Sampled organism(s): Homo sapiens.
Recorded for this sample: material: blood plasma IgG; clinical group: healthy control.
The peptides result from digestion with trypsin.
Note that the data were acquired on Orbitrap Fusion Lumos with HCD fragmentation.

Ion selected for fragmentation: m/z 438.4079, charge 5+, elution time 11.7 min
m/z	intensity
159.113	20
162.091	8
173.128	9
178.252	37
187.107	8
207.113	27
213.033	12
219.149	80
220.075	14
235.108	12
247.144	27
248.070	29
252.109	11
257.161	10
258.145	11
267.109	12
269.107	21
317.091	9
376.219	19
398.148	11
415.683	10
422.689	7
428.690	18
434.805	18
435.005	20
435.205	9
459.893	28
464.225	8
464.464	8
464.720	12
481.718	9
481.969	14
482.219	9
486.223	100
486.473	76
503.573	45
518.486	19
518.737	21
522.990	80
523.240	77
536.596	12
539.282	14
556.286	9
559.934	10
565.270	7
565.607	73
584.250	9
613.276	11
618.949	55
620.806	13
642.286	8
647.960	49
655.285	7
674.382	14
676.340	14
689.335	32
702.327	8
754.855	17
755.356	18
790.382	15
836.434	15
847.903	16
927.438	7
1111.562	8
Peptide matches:
* VFSC(+57.02)SVMHEALHNHYTQK	99%
Mods: carbamidomethylation on C4 | Molecular formula: C95H142N28O28S2 | Error: +1.9 ppm | Bonds covered: 13 of 17 | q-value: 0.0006 | Order not fixed by the main ion series: V1-F2, A10-L11, T16-K18
Marked peaks: internal SV-CO at 159.113; internal SV at 187.107; internal FS-CO at 207.113; a(2) at 219.149; internal SC(+57.02)-CO at 220.075; internal FS at 235.108; b(2) at 247.144; internal SC(+57.02) at 248.070; internal HN at 252.109; y(2)-H2O at 257.161; y(2)-NH3 at 258.145; internal HE at 267.109; internal MH at 269.107; y(3) at 376.219; internal MHE at 398.148; prec-H2O^5 at 434.805; prec-NH3^5 at 435.005; prec-NH3^5 M+1 at 435.205; y(11)+++ at 459.893; y(7)++ at 464.225; y(12)+++ at 503.573; y(13)+++ at 536.596; y(4) at 539.282; y(9)++ at 556.286; y(14)+++ at 565.607; y(15)+++ at 618.949; y(10)++ at 620.806; y(16)+++ at 647.960; y(5) at 676.340; y(11)++ at 689.335; y(12)++ at 754.855; y(12)++ M+1 at 755.356; y(6) at 790.382; y(14)++ at 847.903; y(7) at 927.438; y(9) at 1111.562